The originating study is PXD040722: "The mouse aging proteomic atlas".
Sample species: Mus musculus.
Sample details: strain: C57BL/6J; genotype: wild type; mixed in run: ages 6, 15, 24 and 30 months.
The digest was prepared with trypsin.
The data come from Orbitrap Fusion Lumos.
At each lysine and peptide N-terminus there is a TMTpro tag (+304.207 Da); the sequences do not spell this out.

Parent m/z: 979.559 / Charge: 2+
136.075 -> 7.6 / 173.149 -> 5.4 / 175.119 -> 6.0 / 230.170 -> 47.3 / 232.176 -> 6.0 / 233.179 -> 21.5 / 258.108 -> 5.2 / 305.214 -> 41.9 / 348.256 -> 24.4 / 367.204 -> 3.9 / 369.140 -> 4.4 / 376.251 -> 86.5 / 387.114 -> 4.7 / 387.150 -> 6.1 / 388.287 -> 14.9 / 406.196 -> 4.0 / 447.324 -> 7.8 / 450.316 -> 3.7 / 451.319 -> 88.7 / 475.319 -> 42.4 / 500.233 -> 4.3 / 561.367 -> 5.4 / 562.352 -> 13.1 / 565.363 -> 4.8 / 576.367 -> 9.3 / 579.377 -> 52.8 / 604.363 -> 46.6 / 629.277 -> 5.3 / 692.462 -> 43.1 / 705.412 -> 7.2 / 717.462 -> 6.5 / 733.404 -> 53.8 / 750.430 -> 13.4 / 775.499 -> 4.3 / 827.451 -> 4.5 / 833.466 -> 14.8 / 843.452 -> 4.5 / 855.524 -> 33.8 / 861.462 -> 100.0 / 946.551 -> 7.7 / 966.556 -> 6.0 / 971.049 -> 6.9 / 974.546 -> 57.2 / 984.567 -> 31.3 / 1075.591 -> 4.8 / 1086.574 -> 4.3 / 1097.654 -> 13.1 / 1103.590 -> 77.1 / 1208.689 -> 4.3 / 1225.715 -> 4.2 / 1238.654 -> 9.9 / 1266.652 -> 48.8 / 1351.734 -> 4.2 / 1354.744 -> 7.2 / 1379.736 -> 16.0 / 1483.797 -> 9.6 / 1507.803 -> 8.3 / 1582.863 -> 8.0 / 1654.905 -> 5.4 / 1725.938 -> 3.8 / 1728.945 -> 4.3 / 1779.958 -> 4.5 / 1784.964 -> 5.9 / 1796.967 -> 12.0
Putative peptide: AVEEQIEYLQK - confident, 99%
PTMs: only the fixed ones
Molecular formula: C76[13C]14H146N16[15N]4O27
Share of listed intensity explained: 84%
Taxon: Mus musculus
Residues whose order the peaks leave open: none
Identified fragments:
136.075 -> 7.6 "immonium Y" / 173.149 -> 5.4 "?" / 175.119 -> 6.0 "?" / 230.170 -> 47.3 "?" / 232.176 -> 6.0 "?" / 233.179 -> 21.5 "?" / 258.108 -> 5.2 "internal-EQ" / 305.214 -> 41.9 "tag ion" / 348.256 -> 24.4 "a1" / 367.204 -> 3.9 "?" / 369.140 -> 4.4 "internal-EEQ-H2O" / 376.251 -> 86.5 "b1" / 387.114 -> 4.7 "?" / 387.150 -> 6.1 "internal-EEQ" / 388.287 -> 14.9 "?" / 406.196 -> 4.0 "internal-IEY" / 447.324 -> 7.8 "a2" / 450.316 -> 3.7 "?" / 451.319 -> 88.7 "y1" / 475.319 -> 42.4 "b2" / 500.233 -> 4.3 "internal-EEQI" / 561.367 -> 5.4 "y2-H2O" / 562.352 -> 13.1 "y2-NH3" / 565.363 -> 4.8 "?" / 576.367 -> 9.3 "a3" / 579.377 -> 52.8 "y2" / 604.363 -> 46.6 "b3" / 629.277 -> 5.3 "?" / 692.462 -> 43.1 "y3" / 705.412 -> 7.2 "a4" / 717.462 -> 6.5 "?" / 733.404 -> 53.8 "b4" / 750.430 -> 13.4 "?" / 775.499 -> 4.3 "?" / 827.451 -> 4.5 "?" / 833.466 -> 14.8 "a5" / 843.452 -> 4.5 "b5-H2O" / 855.524 -> 33.8 "y4" / 861.462 -> 100.0 "b5" / 946.551 -> 7.7 "a6" / 966.556 -> 6.0 "y5-H2O" / 971.049 -> 6.9 "precursor-NH3²⁺" / 974.546 -> 57.2 "b6" / 984.567 -> 31.3 "y5" / 1075.591 -> 4.8 "a7" / 1086.574 -> 4.3 "?" / 1097.654 -> 13.1 "y6" / 1103.590 -> 77.1 "b7" / 1208.689 -> 4.3 "y7-NH3" / 1225.715 -> 4.2 "y7" / 1238.654 -> 9.9 "a8" / 1266.652 -> 48.8 "b8" / 1351.734 -> 4.2 "a9" / 1354.744 -> 7.2 "y8" / 1379.736 -> 16.0 "b9" / 1483.797 -> 9.6 "y9" / 1507.803 -> 8.3 "b10" / 1582.863 -> 8.0 "y10" / 1654.905 -> 5.4 "?" / 1725.938 -> 3.8 "?" / 1728.945 -> 4.3 "?" / 1779.958 -> 4.5 "?" / 1784.964 -> 5.9 "?" / 1796.967 -> 12.0 "?"